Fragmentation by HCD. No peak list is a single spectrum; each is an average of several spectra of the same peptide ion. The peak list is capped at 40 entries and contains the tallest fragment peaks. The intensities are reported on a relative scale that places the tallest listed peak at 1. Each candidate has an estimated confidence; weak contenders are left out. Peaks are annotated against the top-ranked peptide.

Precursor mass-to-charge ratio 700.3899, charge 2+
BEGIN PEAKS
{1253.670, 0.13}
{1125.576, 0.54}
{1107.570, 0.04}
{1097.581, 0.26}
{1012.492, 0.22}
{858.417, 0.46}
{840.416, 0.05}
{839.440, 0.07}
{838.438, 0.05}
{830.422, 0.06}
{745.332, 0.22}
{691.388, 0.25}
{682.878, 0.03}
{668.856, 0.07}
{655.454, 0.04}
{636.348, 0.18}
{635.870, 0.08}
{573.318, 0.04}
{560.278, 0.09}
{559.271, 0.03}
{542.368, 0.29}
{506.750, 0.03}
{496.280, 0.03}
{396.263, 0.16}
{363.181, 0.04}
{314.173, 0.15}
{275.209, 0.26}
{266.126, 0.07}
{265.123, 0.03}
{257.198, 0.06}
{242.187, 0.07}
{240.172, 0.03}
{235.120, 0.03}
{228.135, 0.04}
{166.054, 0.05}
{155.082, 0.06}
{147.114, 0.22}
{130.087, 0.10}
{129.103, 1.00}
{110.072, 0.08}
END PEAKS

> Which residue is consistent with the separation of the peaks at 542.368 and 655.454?
Observed difference: 113.086. Matching residue: leucine or isoleucine (L/I). Residue mass: 113.084.

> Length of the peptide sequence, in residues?
13 amino acid residues.

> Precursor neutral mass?
First m/z − 1.00728, then × 2: 1398.765 Da.

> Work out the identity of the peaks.
y(1)-H2O 129.103, y(1)-NH3 130.087, y(1) 147.114, internal PG 155.082, internal LK 242.187, y(2)-H2O 257.198, y(2) 275.209, internal PGLK 396.263, b(10)^2+ 506.750, y(5) 542.368, b(5) 559.271, y(12)^2+ 635.870, y(6) 655.454, parent-H2O^2+ 691.388, b(7) 745.332, a(8) 830.422, b(8) 858.417, b(10) 1012.492, a(11) 1097.581, b(11)-H2O 1107.570, b(11) 1125.576, b(12) 1253.670

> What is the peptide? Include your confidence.
EAAMRGEIPGLKK
Est. probability: 0.99

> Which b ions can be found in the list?
b5, b7, b8, b10, b11 and b12.

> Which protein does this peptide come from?
Small ribosomal subunit protein uS14 (rpsN, P0AG59), residues 86 to 98.